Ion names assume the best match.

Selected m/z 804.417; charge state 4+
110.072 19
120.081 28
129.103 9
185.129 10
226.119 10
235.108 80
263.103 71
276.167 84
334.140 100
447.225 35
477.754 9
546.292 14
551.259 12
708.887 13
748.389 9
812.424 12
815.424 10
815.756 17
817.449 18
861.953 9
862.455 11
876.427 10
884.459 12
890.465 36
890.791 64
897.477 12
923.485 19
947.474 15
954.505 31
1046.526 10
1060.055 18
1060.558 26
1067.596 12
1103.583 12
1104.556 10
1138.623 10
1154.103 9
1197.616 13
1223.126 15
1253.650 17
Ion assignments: Imm-H = 110.072, Imm-F = 120.081, internal AL = 185.129, internal PQ = 226.119, a2 = 235.108, b2 = 263.103, y2 = 276.167, b3 = 334.140, b4 = 447.225, y8^2 = 477.754, b5 = 546.292, internal PQHTS = 551.259, y13^2 = 748.389, y14^2 = 812.424, y22^3 = 815.424, y22^3 13C = 815.756, y7 = 817.449, y15^2 = 861.953, y15^2 13C = 862.455, y24^3 = 890.465, y16^2 = 897.477, y25^3 = 923.485, y8 = 954.505, y19^2 = 1060.055, y19^2 13C = 1060.558, y9 = 1067.596, y20^2 = 1103.583, y10 = 1138.623, y21^2 = 1154.103, y11 = 1253.650
First choice: DFALVPQHTSPEVAVQEIDALHDVVLDTR
Confidence: confident
Modified residues: none; Theoretical neutral mass: 3213.6306 Da; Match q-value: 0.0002; Neutral mass: 3213.639 Da; Residues whose order the peaks leave open: D1-F2, P6-Q7, P11-V13, E17-I18, D23-D27, T28-R29

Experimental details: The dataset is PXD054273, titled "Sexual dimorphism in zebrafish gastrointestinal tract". The material is from Danio rerio. Sample details: material: gastrointestinal tract. Proteolysis: trypsin. Peptides were fragmented with HCD and the spectra were recorded on Q Exactive HF.